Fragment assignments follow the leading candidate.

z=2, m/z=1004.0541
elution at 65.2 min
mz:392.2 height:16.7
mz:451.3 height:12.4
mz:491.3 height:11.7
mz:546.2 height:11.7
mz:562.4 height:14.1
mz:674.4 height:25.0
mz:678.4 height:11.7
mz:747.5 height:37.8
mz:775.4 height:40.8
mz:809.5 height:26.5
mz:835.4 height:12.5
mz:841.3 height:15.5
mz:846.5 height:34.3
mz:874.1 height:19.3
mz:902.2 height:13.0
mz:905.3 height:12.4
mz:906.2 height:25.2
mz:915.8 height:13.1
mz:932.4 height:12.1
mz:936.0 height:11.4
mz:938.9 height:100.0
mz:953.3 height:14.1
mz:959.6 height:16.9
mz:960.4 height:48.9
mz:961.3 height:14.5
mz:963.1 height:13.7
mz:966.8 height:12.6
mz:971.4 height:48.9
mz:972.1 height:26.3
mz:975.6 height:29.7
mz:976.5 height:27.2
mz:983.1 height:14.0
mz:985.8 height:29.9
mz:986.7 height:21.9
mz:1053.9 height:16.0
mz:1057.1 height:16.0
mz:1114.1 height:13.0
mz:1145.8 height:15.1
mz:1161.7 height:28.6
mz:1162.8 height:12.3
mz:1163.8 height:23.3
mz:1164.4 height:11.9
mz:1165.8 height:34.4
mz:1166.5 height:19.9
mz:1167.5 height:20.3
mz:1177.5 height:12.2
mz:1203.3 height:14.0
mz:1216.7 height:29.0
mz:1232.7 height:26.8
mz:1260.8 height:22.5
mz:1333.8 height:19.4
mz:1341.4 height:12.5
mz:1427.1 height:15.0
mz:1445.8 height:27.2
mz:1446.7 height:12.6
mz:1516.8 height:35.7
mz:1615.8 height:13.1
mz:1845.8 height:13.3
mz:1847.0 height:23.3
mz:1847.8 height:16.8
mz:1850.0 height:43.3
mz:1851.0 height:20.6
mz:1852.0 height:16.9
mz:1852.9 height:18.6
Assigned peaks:
mz,ion
392.2,b1
491.3,b2
546.2,y6
562.4,b3
674.4,y8
747.5,b5
775.4,y9
846.5,b6
1161.7,y12
1162.8,y12 isotope
1232.7,b9
1260.8,y13
1333.8,b10
1445.8,y15
1446.7,y15 isotope
1516.8,y16
1615.8,y17
What it could be:
1) [TMTpro]-SVAGQVC[Carbamidomethyl]LITGAGSGLGR | probable, 90%
Share of listed intensity explained: 28% | Bond coverage: 8 of 17 | Source protein: Retinol dehydrogenase 10 (RDH10, Q8IZV5) | Protein positions: 33-50 | Taxon: Homo sapiens | Observed mass: 2006.094 Da | Order not fixed by the main ion series: G4-Q5, C7-I9, G11-A12, G13-R18

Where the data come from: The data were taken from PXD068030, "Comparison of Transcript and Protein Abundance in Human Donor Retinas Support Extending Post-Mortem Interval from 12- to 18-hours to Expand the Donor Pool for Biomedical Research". This one is from Homo sapiens. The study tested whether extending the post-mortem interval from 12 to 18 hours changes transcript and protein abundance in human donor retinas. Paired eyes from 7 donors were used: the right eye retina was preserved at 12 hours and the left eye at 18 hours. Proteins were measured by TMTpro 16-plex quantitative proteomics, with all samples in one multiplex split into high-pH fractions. Conditions of this sample: material: retina (macular punch inferior to fovea); mixed in multiplex: post-mortem interval 12 h and 18 h, 7 donors; fraction: high pH fraction 34% acetonitrile. Digestion: trypsin. Spectra were recorded on Orbitrap Eclipse using CID fragmentation. MS2 resolution: low (0.5 m/z tolerance).